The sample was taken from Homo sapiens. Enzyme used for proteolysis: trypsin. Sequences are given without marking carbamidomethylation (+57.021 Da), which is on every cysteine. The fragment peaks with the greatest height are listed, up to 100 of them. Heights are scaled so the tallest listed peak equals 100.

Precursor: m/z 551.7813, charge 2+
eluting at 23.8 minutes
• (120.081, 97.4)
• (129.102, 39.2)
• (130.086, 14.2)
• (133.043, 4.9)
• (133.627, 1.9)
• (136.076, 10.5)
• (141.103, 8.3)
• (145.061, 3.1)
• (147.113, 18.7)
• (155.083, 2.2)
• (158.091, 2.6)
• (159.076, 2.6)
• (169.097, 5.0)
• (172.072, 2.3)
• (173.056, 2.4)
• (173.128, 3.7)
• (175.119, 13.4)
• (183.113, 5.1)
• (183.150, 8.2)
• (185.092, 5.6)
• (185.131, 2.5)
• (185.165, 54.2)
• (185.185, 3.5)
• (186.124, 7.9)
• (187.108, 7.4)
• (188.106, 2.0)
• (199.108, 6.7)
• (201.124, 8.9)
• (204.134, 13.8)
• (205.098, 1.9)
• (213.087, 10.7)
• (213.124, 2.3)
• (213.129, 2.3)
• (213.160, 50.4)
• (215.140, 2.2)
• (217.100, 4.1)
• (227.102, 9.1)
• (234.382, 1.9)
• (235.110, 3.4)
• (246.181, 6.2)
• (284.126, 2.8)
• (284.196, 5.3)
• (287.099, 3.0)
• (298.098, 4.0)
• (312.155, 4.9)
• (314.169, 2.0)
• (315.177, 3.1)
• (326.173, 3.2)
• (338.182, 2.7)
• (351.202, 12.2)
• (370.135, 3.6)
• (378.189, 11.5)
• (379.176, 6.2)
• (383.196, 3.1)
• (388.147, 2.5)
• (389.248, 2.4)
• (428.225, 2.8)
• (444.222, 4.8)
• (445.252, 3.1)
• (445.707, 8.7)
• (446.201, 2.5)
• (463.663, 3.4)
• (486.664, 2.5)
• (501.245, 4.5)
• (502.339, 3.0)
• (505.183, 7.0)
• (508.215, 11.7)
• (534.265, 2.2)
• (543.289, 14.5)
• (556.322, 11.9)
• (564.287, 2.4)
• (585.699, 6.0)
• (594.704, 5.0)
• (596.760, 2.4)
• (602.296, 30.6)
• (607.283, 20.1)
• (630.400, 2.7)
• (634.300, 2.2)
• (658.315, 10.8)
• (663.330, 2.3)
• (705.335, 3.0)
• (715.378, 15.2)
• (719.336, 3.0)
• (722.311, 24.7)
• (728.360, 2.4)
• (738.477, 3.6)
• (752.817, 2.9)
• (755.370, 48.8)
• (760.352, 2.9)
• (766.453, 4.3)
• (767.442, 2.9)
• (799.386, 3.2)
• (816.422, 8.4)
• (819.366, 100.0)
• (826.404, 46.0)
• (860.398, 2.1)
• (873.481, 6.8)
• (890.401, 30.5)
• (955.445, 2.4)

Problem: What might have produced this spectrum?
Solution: LVAPDVEGM(+15.99)R
Estimated confidence: very high

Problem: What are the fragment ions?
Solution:
- y1-NH3, 158.09
- y1, 175.12
- a2, 185.17
- b2, 213.16
- internal APD, 284.13
- b3, 284.20
- internal PDV, 312.16
- y3-CH4SO, 315.18
- y3, 379.18
- y4-CH4SO, 444.22
- y8++, 445.71
- y4, 508.22
- y5-CH4SO, 543.29
- y5, 607.28
- y6-CH4SO, 658.32
- y6, 722.31
- y7-CH4SO, 755.37
- y7, 819.37
- y8-CH4SO, 826.40
- y8, 890.40

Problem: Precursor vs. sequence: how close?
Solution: Against the calculated m/z of 551.7817, the error is -0.7 ppm.

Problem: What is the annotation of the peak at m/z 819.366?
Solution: m/z 819.366 is due to y7, that is, the last 7 residues (PDVEGMR), charge 1+.

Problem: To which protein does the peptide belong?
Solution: Zinc finger protein 185 (ZNF185, O15231), residues 296 to 305.

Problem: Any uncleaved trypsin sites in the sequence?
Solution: No.